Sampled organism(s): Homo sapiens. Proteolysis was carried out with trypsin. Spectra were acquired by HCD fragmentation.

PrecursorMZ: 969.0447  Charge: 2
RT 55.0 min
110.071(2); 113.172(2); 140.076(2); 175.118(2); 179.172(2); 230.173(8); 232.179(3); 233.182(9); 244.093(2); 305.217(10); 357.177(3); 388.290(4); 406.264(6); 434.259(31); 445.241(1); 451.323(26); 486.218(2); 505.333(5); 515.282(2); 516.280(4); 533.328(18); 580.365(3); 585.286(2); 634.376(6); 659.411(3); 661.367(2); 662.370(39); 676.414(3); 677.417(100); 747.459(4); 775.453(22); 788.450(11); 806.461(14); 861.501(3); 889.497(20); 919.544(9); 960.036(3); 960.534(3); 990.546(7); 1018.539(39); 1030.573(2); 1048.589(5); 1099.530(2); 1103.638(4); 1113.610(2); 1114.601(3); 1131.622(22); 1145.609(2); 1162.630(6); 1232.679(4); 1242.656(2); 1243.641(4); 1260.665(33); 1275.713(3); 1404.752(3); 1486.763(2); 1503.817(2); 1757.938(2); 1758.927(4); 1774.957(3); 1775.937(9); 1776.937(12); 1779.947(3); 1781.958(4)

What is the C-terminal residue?
It is lysine (K).

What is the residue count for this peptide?
11 residues long.

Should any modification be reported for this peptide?
Yes, the following: a TMTpro tag on the N-terminus and a TMTpro tag on K11.

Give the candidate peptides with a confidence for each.
[TMTpro]-EVELNELEPEK[TMTpro]
Match probability: 99%
Also possible: none close

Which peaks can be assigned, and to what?
ion	m/z
y3+	677.417
b6+	1018.539
b3+	662.370
b8+	1260.665
b1+	434.259
y1+	451.323
b7+	1131.622
b4+	775.453
b5+	889.497
b2+	533.328
y4+	806.461
y4-H2O+	788.450
whole tag	305.217
y5+	919.544
a6+	990.546
y7+	1162.630
a1+	406.264
a3+	634.376
a2+	505.333
y6+	1048.589
b8-NH3+	1243.641
y6-NH3++	516.280
a4+	747.459
a8+	1232.679
y2+	580.365
y8+	1275.713
precursor-NH3++	960.534
a5+	861.501
internal ELN	357.177
b7-NH3+	1114.601
y3-H2O+	659.411
y9+	1404.752
precursor-H2O++	960.036
b8-H2O+	1242.656
internal ELNE	486.218
internal NE	244.093
b10+	1486.763
y10+	1503.817
y6-H2O+	1030.573
b7-H2O+	1113.610
y7-NH3+	1145.609

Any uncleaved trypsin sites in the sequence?
No.

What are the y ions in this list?
y1, y2, y3, y4, y5, y6, y7, y8, y9 and y10.

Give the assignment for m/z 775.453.
The ion b4+ gives the peak at m/z 775.453; it corresponds to the first 4 residues (EVEL), charge 1+.